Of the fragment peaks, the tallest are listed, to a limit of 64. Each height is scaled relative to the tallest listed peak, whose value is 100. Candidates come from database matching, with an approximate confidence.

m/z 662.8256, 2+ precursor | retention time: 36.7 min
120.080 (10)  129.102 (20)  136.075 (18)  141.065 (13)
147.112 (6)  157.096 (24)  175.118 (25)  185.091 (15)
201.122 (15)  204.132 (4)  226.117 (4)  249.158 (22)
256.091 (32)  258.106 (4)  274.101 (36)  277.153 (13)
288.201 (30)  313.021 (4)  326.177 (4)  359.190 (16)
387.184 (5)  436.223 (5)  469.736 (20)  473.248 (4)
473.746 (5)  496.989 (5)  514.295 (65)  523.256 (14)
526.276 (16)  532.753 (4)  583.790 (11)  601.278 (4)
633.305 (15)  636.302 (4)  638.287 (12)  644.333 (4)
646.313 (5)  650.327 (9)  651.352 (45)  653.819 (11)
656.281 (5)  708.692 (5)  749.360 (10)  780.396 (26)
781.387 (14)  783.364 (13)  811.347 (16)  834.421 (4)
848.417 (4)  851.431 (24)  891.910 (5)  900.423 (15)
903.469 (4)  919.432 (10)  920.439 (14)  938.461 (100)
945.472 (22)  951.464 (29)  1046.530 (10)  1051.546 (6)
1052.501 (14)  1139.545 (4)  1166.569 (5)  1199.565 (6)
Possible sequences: {"GTDISAQ[Deamidated]HPELR": "confident"}
Modifications: deamidation on Q7
Precursor mass error: -4.0 ppm
Explained intensity: 56%
Bonds covered: 9 of 11
Order taken from the database: G1-T2, P9-E10
Ions assigned:
| m/z | ion |
|---|---|
| 175.118 | y1 +R |
| 288.201 | y2 +L |
| 514.295 | y4 +PE |
| 651.352 | y5 +H |
| 780.396 | y6 +Q[Deamidated] |
| 851.431 | y7 +A |
| 938.461 | y8 +S |
| 469.736 | y8^2 |
| 1051.546 | y9 +I |
| 526.276 | y9^2 |
| 1166.569 | y10 +D |
| 583.790 | y10^2 |
| 274.101 | b3 +GTD |
| 387.184 | b4 +I |
| 811.347 | b8 |
| 141.065 | b2-H2O |
| 256.091 | b3-H2O |
| 656.281 | b7-H2O |
| 359.190 | a4 |
| 653.819 | precursor-H2O^2 |
| 201.122 | int IS |

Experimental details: Source species: Homo sapiens. Note that fragmentation was by HCD.